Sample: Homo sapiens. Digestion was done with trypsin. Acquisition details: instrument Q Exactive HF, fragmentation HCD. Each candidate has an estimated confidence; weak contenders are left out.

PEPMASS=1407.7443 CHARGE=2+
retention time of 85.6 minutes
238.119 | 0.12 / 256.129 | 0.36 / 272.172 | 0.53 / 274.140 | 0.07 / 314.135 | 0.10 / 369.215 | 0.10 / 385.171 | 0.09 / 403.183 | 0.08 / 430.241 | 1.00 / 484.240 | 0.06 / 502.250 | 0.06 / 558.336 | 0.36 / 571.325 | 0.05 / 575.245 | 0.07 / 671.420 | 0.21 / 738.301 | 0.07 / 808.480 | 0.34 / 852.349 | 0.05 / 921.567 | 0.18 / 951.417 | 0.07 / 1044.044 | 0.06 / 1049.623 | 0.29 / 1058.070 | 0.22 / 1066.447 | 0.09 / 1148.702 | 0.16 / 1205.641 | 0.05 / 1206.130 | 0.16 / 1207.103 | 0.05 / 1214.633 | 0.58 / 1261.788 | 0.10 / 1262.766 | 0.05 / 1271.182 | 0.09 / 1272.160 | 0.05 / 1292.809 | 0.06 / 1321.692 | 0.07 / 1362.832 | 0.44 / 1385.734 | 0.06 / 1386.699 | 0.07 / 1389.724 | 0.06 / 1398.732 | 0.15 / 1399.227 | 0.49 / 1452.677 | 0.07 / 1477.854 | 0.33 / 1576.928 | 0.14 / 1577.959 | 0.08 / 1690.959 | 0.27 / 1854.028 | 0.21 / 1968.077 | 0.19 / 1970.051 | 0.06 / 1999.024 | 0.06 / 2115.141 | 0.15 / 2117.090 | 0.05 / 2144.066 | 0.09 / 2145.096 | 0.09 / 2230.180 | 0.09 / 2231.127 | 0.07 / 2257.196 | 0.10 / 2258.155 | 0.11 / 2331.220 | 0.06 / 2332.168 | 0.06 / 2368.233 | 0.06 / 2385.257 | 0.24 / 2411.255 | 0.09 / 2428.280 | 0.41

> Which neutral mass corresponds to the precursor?
The neutral mass is 2813.474 Da, from (m/z − 1.00728) × 2.

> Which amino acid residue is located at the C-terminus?
It is arginine (R).

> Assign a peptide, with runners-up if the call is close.
ATTLPTDFNYNVDTLVQLHLKPGTR
Confidence: high

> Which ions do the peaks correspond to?
430.24: y4, 1214.63: y21^2+, 1399.23: parent-NH3^2+, 1362.83: y12, 2428.28: y21, 558.34: y5, 256.13: b3-H2O, 808.48: y7, 1477.85: y13, 1049.62: y9, 1690.96: y15, 2385.26: b21, 1058.07: y18^2+, 1854.03: y16, 671.42: y6, 1968.08: y17, 921.57: y8, 1206.13: y21-NH3^2+, 1148.70: y10, 2115.14: y18, 1398.73: parent-H2O^2+, 1576.93: y14, 369.22: b4-H2O, 1261.79: y11, 314.14: internal-PTD, 2230.18: y19, 2144.07: b19, 1271.18: y22^2+, 2411.26: y21-NH3, 575.25: internal-PTDFN, 274.14: b3, 1452.68: b13, 1321.69: y23^2+, 2368.23: b21-NH3, 2331.22: y20, 1205.64: y21-H2O^2+

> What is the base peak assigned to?
m/z 430.241 represents y4, namely the last 4 residues (PGTR), charge 1+.

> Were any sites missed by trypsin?
It has none.

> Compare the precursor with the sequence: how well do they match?
Error +1.0 ppm vs. calculated m/z 1407.7429.

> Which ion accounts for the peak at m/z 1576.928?
At m/z 1576.928: y14, corresponding to the last 14 residues (VDTLVQLHLKPGTR), charge 1+.